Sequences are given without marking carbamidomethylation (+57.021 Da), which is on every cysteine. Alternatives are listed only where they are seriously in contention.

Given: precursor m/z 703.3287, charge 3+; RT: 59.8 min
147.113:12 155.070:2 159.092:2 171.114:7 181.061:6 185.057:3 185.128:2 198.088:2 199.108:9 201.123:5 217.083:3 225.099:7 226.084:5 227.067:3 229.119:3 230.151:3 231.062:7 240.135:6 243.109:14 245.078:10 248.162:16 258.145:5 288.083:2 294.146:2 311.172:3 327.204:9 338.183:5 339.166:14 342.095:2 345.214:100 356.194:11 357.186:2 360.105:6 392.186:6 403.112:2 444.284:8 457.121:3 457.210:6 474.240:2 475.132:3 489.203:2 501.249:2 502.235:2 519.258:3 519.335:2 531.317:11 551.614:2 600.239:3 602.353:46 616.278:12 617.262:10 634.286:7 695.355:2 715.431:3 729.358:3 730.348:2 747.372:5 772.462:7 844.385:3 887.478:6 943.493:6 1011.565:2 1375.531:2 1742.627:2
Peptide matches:
- QNLYDLDEDDDGIASVPTK: confident
Theoretical neutral mass: 2106.9593 Da
Share of listed intensity explained: 89%
Protein: Polymerase delta-interacting protein 3 (POLDIP3, Q9BY77)
Residues: 179-197
Species: Homo sapiens
Measured neutral mass: 2106.964 Da
Residues the ladder does not order: Q1-N2, D7-D10
Annotation:
  147.113 y1
  171.114 int GI
  185.128 int IA
  199.108 int PT
  201.123 int DL-28
  217.083 int DE-28
  225.099 b2-18
  226.084 b2-17
  227.067 int DE-18
  229.119 int DL
  230.151 y2-18
  231.062 int DD
  240.135 int ASV-18
  243.109 b2
  245.078 int DE
  248.162 y2
  258.145 int ASV
  288.083 int DDG
  327.204 y3-18
  338.183 b3-18
  339.166 b3-17
  342.095 int DED-18
  345.214 y3
  356.194 b3
  360.105 int DED
  392.186 int LYD
  403.112 int DDDG
  444.284 y4
  475.132 int DEDD
  501.249 b4-18
  502.235 b4-17
  519.258 b4
  531.317 y5
  602.353 y6
  616.278 b5-18
  617.262 b5-17
  634.286 b5
  715.431 y7
  729.358 b6-18
  730.348 b6-17
  747.372 b6
  772.462 y8
  844.385 b7-18
  887.478 y9
  1375.531 b12-18

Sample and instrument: Derived from Homo sapiens. Recorded for this sample: material: cultured colon cancer cells; method: Q Exactive LC-MS/MS. Peptides were generated by digestion with trypsin. Fragmentation was carried out by HCD.